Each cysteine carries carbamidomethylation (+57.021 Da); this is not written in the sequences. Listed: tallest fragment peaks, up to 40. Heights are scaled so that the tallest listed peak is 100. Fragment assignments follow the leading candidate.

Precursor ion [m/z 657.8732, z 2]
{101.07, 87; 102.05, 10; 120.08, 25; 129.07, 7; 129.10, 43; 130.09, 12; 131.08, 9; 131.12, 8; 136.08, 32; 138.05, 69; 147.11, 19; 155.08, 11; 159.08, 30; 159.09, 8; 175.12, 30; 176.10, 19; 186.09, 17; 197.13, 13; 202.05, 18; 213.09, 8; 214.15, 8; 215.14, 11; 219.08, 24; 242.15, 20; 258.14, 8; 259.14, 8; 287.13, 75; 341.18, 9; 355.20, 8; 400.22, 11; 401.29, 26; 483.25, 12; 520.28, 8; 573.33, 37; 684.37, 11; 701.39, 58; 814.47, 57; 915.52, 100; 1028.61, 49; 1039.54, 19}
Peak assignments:
ion	m/z
imm(Q)	101.07
a2+	131.08
b2+	159.08
y1+	175.12
internal-GQ	186.09
internal-LT-H2O	197.13
internal-QL-CO	214.15
internal-LT	215.14
internal-QL	242.15
a3+	259.14
b3+	287.13
b4+	400.22
y3+	401.29
b5-H2O+	483.25
y5+	573.33
y6-NH3+	684.37
y6+	701.39
y7+	814.47
y8+	915.52
y9+	1028.61
Best hit: TGQLTIQGDLLR - 99%
PTMs: none
Calculated monoisotopic mass: 1313.7303 Da
Error: +1.2 ppm
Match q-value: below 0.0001
Source protein: Tryptophan synthase beta chain-like PALP domain-containing protein (PTTT1_LOCUS20347, A0A8J9X3H5)
Residues whose order the peaks leave open: T1-G2, G8-D9

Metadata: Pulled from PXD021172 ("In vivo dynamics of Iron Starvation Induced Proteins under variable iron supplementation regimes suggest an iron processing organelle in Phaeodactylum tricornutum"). Source species: Phaeodactylum tricornutum. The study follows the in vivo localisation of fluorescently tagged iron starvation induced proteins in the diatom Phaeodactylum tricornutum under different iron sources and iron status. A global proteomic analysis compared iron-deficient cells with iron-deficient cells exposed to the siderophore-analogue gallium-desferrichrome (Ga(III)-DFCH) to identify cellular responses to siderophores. Conditions of this sample: material: cells. The peptides come from proteins digested with trypsin. MS used: Q Exactive Plus.